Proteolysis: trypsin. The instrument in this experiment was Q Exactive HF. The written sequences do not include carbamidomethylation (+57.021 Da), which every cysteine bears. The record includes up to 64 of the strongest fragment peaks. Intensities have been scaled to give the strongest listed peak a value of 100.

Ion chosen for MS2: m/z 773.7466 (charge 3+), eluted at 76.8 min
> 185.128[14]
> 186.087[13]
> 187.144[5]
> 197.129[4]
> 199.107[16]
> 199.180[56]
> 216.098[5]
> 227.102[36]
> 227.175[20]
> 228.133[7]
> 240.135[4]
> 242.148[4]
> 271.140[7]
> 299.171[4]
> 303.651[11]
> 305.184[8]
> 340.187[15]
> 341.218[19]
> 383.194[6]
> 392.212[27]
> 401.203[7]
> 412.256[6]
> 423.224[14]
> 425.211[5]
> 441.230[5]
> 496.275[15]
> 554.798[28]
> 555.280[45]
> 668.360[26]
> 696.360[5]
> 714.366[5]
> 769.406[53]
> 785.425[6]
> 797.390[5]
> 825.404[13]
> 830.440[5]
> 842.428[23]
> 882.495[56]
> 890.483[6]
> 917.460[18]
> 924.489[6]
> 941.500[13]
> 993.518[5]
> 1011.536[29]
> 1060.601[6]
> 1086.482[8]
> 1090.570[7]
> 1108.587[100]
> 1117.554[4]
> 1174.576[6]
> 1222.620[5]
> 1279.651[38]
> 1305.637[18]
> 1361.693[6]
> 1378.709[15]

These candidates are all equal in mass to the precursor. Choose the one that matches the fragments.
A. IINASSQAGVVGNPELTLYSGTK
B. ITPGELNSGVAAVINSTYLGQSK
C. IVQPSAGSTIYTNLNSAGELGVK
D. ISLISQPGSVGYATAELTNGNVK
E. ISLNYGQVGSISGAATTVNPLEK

Answer A: IINASSQAGVVGNPELTLYSGTK.

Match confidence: near certain, 99%
Matched peaks: 186.087 [int(NA)], 199.107 [int(PE-CO)], 199.180 [a(2)], 216.098 [int(SQ)], 227.102 [int(PE)], 227.175 [b(2)], 228.133 [int(IN)], 271.140 [int(VGN)], 299.171 [int(INA)], 305.184 [y(3)], 340.187 [int(PEL)], 341.218 [b(3)], 392.212 [y(4)], 412.256 [b(4)], 554.798 [y(10) 2+], 555.280 [y(5)], 668.360 [y(6)], 696.360 [b(7)-H2O], 714.366 [b(7)], 769.406 [y(7)], 785.425 [b(8)], 825.404 [b(9)-NH3], 842.428 [b(9)], 882.495 [y(8)], 924.489 [b(10)-NH3], 941.500 [b(10)], 993.518 [y(9)-H2O], 1011.536 [y(9)], 1090.570 [y(10)-H2O], 1108.587 [y(10)], 1222.620 [y(11)], 1279.651 [y(12)], 1361.693 [y(13)-NH3], 1378.709 [y(13)]